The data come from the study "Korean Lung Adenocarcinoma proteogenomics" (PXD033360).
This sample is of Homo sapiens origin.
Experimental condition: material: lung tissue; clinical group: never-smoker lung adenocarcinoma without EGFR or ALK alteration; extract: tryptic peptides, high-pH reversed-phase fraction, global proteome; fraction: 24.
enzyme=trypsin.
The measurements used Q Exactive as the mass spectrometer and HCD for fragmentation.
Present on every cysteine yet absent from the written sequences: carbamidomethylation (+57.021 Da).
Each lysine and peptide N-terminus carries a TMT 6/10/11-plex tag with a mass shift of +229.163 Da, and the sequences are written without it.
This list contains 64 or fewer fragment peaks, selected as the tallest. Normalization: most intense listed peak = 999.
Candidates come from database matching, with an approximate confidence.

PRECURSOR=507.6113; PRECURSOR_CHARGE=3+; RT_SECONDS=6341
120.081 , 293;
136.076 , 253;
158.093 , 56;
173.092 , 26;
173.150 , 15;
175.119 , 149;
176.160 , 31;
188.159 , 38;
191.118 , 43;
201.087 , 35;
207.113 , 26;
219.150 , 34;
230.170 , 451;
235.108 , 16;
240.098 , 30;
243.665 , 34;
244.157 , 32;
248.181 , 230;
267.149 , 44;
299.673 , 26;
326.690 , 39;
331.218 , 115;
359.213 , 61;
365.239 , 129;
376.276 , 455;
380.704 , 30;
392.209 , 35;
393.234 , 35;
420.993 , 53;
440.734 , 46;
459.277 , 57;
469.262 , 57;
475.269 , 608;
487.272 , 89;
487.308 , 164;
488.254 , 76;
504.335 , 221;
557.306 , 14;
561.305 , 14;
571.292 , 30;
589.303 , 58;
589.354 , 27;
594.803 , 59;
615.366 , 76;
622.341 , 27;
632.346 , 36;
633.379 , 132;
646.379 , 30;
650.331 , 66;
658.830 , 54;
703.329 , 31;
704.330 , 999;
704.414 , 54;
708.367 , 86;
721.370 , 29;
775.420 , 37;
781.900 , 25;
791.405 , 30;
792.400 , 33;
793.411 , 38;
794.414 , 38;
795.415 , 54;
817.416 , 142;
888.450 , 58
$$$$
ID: EETDIAEQK, 0.99
Modified residues: only the fixed ones; Theoretical neutral mass: 1519.8135 Da; Error: -1.0 ppm; Explained intensity: 50%; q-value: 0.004; Protein: CREB-binding protein (CREBBP, Q92793); Neutral mass: 1519.812 Da; Order not shown by the fragments: none
Identified fragments: 173.092 AE-CO internal; 201.087 AE internal; 230.170 whole tag; 244.157 y2-NH3^2+; 331.218 a1; 359.213 b1; 376.276 y1; 487.308 y2-NH3; 488.254 b2; 504.335 y2; 561.305 a3; 571.292 b3-H2O; 589.303 b3; 615.366 y3-H2O; 633.379 y3; 704.330 b4; 704.414 y4; 817.416 b5; 888.450 b6